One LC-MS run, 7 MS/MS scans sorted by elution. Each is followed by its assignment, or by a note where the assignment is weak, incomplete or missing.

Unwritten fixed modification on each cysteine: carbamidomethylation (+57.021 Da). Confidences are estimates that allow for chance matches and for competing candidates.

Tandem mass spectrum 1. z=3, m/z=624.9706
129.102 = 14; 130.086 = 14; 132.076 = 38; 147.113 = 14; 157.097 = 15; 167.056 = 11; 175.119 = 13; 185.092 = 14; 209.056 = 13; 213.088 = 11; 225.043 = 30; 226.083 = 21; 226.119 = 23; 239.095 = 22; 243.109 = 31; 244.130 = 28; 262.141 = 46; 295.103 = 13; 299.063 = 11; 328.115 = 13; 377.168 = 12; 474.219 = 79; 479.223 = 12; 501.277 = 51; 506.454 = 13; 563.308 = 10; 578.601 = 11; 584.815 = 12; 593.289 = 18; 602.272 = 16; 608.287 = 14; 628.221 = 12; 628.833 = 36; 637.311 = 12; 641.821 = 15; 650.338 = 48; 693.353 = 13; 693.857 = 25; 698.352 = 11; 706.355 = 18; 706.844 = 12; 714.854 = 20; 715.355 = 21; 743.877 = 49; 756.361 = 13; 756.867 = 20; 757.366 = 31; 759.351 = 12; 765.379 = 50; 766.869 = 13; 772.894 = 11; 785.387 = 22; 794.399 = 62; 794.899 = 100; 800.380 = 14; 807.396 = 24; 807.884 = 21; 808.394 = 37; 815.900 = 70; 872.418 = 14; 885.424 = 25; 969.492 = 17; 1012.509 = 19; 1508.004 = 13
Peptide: NQTTEMRPERQ[Deamidated]PQTR - 70% / NQTTEMR[Deamidated]PERQPQTR - 15% / NQTTEMRPER[Deamidated]QPQTR - 10%
Too few site-determining ions to place the modification firmly.
Species: Homo sapiens
Fragment assignments for the first candidate: 175.119 is y1; 501.277 is y4; 1012.509 is y8; 584.815 is y9 2+; 650.338 is y10 2+; 714.854 is y11 2+; 765.379 is y12 2+; 815.900 is y13 2+; 243.109 is b2; 641.821 is y10-NH3 2+; 756.361 is y12-H2O 2+; 756.867 is y12-NH3 2+; 807.396 is y13-NH3 2+; 226.083 is b2-NH3; 715.355 is y11 2+ 13C; 757.366 is y12-NH3 2+ 13C

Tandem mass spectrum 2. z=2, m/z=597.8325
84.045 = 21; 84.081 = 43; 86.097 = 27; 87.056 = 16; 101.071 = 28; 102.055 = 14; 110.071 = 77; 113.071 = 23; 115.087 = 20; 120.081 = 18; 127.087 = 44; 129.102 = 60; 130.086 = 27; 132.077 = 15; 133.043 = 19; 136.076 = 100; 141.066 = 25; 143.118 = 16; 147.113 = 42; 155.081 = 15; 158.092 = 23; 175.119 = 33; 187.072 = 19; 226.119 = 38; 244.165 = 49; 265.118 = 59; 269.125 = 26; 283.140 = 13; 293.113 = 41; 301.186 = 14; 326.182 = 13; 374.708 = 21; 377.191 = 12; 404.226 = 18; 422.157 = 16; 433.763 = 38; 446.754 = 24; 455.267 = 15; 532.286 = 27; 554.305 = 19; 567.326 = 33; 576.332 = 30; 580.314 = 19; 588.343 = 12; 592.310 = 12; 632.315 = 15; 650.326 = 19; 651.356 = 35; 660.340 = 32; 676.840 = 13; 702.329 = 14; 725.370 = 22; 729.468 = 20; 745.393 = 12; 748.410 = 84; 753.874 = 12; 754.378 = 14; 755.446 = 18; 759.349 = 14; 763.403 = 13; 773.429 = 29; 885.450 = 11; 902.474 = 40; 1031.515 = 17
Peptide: EGVHGGLINK[Carbamyl]K - 90%
Calculated mass: 1193.6517 Da
Bond coverage: 6 of 10
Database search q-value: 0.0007
Species: Homo sapiens
Fragment assignments: 147.113 is y1; 455.267 is y8 2+; 187.072 is b2; 269.125 is b6 2+; 650.326 is b7; 763.403 is b8; 129.102 is y1-H2O; 130.086 is y1-NH3; 301.186 is y2-NH3; 755.446 is y7-NH3; 446.754 is y8-NH3 2+; 632.315 is b7-H2O; 745.393 is b8-H2O; 102.055 is a1; 84.045 is immonium E-H2O; 84.081 is immonium K-NH3; 86.097 is immonium L/I; 87.056 is immonium N; 110.071 is immonium H

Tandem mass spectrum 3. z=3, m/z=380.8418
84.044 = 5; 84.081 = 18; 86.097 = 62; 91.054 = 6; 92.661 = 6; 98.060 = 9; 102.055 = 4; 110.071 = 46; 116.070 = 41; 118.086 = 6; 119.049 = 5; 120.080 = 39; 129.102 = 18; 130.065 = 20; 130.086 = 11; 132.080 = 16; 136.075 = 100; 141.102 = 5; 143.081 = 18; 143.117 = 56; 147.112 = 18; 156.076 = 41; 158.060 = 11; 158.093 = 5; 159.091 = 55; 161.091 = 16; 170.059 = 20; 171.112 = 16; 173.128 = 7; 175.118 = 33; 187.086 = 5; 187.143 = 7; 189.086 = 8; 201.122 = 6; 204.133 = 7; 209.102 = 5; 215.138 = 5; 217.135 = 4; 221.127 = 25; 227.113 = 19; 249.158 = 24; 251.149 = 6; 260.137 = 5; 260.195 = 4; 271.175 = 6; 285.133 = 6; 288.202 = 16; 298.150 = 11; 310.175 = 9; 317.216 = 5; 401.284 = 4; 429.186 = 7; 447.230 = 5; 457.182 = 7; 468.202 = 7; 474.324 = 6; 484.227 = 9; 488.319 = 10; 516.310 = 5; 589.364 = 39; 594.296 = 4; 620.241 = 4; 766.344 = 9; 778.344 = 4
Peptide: STWGDFHYK - 90%
Calculated mass: 1139.5036 Da
Bond coverage: 6 of 8
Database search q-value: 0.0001
Species: Homo sapiens
Fragment assignments: 147.112 is y1; 310.175 is y2; 447.230 is y3; 594.296 is y4; 766.344 is y6; 189.086 is b2; 129.102 is y1-H2O; 130.086 is y1-NH3; 468.202 is y7-NH3 2+; 161.091 is a2; 457.182 is int(GDFH); 84.081 is immonium K-NH3; 110.071 is immonium H; 120.080 is immonium F; 136.075 is immonium Y; 159.091 is immonium W

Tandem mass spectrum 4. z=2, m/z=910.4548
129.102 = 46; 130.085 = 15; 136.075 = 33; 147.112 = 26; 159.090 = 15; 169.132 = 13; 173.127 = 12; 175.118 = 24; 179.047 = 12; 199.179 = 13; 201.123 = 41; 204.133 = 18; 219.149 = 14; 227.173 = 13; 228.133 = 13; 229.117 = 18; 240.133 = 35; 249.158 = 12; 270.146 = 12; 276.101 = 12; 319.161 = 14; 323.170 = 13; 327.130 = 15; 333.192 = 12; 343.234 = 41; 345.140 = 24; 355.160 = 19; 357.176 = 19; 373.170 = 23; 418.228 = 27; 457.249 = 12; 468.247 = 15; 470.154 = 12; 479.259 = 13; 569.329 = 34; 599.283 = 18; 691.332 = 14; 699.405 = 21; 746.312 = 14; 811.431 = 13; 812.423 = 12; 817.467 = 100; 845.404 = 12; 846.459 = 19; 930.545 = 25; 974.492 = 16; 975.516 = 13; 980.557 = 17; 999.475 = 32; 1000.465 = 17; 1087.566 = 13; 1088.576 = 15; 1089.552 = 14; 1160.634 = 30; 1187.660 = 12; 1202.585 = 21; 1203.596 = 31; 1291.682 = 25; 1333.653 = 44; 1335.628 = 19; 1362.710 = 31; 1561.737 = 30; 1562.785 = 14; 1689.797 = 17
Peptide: EKDIMDLYNQPEPVK at M+1 - 99%
Calculated mass: 1817.8870 Da
Bond coverage: 10 of 14
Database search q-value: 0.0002
Species: Homo sapiens
Fragment assignments: 147.112 is y1; 343.234 is y3; 569.329 is y5; 811.431 is y7; 974.492 is y8; 1087.566 is y9; 1202.585 is y10; 1333.653 is y11; 1561.737 is y13; 373.170 is b3; 845.404 is b7; 129.102 is y1-H2O; 130.085 is y1-NH3; 240.133 is b2-H2O; 355.160 is b3-H2O; 468.247 is b4-H2O; 599.283 is b5-H2O; 136.075 is immonium Y; 1088.576 is y9 13C; 1203.596 is y10 13C

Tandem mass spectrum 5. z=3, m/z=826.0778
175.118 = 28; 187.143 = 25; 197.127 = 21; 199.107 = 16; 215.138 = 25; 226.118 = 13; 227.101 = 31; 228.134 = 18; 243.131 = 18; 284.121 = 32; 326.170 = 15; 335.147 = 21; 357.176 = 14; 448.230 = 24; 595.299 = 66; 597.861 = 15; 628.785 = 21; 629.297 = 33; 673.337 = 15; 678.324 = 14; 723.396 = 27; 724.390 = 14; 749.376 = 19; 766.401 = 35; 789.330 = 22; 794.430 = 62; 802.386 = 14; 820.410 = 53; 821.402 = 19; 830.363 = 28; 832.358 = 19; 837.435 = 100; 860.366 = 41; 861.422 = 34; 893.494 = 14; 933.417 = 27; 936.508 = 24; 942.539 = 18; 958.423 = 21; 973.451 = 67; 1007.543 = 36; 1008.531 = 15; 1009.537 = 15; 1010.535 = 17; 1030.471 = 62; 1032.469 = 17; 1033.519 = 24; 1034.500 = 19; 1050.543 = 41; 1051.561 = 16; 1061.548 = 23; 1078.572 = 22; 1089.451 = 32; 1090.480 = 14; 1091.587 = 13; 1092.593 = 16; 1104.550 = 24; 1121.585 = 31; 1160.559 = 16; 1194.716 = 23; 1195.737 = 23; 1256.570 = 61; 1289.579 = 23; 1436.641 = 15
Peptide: GSVTFHCALGPEVANVAK[Carbamyl]FLCR - 90%
Calculated mass: 2475.2151 Da
Bond coverage: 15 of 21
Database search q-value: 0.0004
Species: Homo sapiens
Fragment assignments: 175.118 is y1; 335.147 is y2; 448.230 is y3; 595.299 is y4; 766.401 is y5; 837.435 is y6; 936.508 is y7; 1050.543 is y8; 1121.585 is y9; 629.297 is b6; 789.330 is b7; 860.366 is b8; 973.451 is b9; 1030.471 is b10; 1256.570 is b12; 628.785 is b12 2+; 678.324 is b13 2+; 749.376 is y5-NH3; 1033.519 is y8-NH3; 1104.550 is y9-NH3; 226.118 is b3-H2O; 199.107 is int(PE-CO); 227.101 is int(PE); 284.121 is int(GPE); 326.170 is int(PEV)

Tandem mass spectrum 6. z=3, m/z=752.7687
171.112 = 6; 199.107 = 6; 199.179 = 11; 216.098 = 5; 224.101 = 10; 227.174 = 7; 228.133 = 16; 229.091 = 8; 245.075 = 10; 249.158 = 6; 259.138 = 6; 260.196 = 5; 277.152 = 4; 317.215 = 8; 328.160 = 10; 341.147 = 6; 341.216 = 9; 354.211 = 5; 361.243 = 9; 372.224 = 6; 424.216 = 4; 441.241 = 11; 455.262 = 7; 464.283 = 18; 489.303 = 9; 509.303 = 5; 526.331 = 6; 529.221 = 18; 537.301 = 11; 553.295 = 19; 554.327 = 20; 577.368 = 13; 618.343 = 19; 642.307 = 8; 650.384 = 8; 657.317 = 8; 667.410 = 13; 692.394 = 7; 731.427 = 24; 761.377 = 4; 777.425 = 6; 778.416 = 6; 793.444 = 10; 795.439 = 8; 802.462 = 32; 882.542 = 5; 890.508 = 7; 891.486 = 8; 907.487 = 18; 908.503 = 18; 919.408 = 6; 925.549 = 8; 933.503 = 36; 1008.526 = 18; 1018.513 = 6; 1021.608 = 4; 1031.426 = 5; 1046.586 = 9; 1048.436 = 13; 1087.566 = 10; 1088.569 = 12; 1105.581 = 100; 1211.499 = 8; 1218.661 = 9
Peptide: LLNNVISK[Carbamyl]LLPTNTDIFGLK - 90%
Calculated mass: 2255.2889 Da
Bond coverage: 16 of 19
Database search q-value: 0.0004
Species: Homo sapiens
Fragment assignments: 260.196 is y2; 317.215 is y3; 464.283 is y4; 577.368 is y5; 692.394 is y6; 793.444 is y7; 907.487 is y8; 1008.526 is y9; 1105.581 is y10; 553.295 is y10 2+; 1218.661 is y11; 795.439 is y14 2+; 227.174 is b2; 341.216 is b3; 455.262 is b4; 554.327 is b5; 667.410 is b6; 925.549 is b8; 1087.566 is y10-H2O; 537.301 is b5-NH3; 650.384 is b6-NH3; 1021.608 is b9-NH3; 1046.586 is b19-H2O 2+; 199.179 is a2; 526.331 is a5; 171.112 is int(GL); 199.107 is int(PT); 216.098 is int(TN); 228.133 is int(LN); 229.091 is int(NN); 259.138 is int(SK[Carbamyl]); 328.160 is int(NNV); 354.211 is int(ISK[Carbamyl]-H2O); 372.224 is int(ISK[Carbamyl]); 441.241 is int(LNNV); 529.221 is int(PTNTD); 642.307 is int(PTNTDI); 1088.569 is y10-H2O 13C

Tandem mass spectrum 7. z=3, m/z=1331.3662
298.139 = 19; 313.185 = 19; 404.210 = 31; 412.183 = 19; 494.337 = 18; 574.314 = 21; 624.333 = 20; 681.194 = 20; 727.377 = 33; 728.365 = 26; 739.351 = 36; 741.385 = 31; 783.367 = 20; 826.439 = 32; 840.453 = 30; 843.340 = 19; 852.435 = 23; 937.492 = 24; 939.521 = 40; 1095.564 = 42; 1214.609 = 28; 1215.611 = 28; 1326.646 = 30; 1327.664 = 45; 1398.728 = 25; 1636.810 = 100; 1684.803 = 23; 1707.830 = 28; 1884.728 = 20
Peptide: IAQWLEVVP[Oxidation]EQGIVDLSFQLAPEAMLGTYTVAVAEGK at M+3 - 85% / something unlisted - 15%
Calculated mass: 3988.0544 Da
Bond coverage: 9 of 36
Species: Homo sapiens
Fragment assignments: 404.210 is y4; 574.314 is y6; 937.492 is y9; 1095.564 is y11; 1636.810 is y16; 313.185 is b3; 741.385 is b6; 840.453 is b7; 939.521 is b8; 298.139 is int(APE)

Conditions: Origin (species): Homo sapiens. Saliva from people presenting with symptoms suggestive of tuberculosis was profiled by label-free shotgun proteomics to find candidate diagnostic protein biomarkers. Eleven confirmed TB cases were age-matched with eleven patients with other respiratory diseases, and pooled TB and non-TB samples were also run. The sample: material: saliva. The sample was digested using trypsin. How were the spectra acquired? On Q Exactive, using HCD.